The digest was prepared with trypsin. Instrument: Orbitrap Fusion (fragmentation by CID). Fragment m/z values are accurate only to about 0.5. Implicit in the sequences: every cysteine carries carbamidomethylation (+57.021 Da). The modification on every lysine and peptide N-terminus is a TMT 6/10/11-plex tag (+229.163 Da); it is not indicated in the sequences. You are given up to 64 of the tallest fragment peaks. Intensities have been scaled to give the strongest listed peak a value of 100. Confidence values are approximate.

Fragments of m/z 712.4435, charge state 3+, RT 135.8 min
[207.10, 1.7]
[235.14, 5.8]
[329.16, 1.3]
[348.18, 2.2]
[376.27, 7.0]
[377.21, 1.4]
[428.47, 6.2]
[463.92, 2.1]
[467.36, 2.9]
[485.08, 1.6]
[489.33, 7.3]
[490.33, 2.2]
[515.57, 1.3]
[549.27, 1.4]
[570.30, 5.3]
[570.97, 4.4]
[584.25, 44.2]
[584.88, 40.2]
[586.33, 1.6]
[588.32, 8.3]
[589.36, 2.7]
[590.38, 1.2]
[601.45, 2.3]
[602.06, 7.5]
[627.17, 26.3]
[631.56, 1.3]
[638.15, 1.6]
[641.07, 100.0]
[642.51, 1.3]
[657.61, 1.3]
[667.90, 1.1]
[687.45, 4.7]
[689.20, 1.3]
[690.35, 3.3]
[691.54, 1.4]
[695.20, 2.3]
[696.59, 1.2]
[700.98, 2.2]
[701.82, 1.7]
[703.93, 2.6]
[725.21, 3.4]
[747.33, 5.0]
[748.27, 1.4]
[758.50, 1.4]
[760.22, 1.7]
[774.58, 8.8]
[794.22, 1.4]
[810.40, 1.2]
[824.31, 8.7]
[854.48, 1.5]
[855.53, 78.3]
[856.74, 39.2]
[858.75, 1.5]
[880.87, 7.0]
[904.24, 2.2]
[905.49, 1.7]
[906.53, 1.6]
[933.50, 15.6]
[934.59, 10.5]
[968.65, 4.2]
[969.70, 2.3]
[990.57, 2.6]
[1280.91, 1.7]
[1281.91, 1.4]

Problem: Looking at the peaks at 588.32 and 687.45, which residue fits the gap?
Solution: A residue mass of 99.07, that of valine (V), matches the observed gap of 99.13.

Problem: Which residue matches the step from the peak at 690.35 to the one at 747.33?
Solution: The residue mass of glycine (G) is 57.02, which matches the gap of 56.98.

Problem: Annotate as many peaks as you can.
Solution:
ion	m/z
y1	376.27
y2	489.33
y3	588.32
y4	687.45
y6	855.53
y7	968.65
y9++	602.06
y10+++	463.92
y14++	904.24
b4	690.35
b5	747.33
b6	933.50
b8++	584.25
b9++	641.07
b12++	774.58
b13++	824.31
y1 isotope	377.21
y2 isotope	490.33
y3 isotope	589.36
b4 isotope	691.54
b5 isotope	748.27
b6 isotope	934.59
y7 isotope	969.70

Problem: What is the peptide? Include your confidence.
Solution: {"VVYVGWPHLPAVVLK": 0.99}

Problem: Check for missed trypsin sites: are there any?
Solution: No missed cleavages.

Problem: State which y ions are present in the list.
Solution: y1, y2, y3, y4, y6, y7, y9, y10 and y14.